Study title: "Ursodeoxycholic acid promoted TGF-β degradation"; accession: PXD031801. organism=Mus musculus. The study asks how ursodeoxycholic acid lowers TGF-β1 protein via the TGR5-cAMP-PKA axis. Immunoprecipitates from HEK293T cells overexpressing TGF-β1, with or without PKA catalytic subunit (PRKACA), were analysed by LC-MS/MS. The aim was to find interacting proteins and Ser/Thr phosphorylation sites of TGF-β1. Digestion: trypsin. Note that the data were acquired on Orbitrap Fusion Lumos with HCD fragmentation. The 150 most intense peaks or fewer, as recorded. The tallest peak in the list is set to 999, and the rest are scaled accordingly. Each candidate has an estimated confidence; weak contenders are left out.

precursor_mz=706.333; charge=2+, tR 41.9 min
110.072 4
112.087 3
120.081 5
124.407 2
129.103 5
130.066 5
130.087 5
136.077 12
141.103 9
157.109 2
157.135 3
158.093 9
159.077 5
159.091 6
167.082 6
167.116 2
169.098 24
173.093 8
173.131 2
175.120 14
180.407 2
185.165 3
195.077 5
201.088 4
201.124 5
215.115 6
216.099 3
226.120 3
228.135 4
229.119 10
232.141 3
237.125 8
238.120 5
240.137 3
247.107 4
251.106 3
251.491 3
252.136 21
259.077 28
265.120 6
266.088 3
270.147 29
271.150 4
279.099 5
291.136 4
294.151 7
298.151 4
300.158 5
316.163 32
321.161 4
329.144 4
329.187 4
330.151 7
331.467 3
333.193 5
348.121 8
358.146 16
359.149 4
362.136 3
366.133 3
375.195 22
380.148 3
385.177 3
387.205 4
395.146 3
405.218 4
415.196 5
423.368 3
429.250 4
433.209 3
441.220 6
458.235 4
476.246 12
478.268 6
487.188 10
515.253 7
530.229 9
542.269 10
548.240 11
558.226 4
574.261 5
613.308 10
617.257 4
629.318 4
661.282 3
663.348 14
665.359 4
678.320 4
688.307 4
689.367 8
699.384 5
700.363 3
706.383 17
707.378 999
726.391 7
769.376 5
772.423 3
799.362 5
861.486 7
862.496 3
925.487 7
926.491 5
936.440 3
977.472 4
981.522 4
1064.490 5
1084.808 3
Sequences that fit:
1) (-17.03)-QM(+15.99)VEAQLATFM(+15.99)K (prob. 99%)
Matched intensity: 10% | Bonds covered: 9 of 11 | Protein's organism: Mus musculus | Neutral mass: 1410.651 Da | Residues the ladder does not order: Q1-M2, M11-K12
Annotated peaks: y2 (294.151), y3 (441.220), y4 (542.269), y5 (613.308), y6 (726.391), y8 (925.487), b2 (259.077), b3 (358.146), b4 (487.188), b5 (558.226), b7 (799.362), y1-H2O (129.103), y1-NH3 (130.087), y4-CH4SO (478.268), y8-CH4SO (861.486), b2-CH4SO (195.077), a3 (330.151), a5 (530.229), immonium F (120.081), b3 iso1 (359.149), y8-CH4SO iso1 (862.496), y8 iso1 (926.491)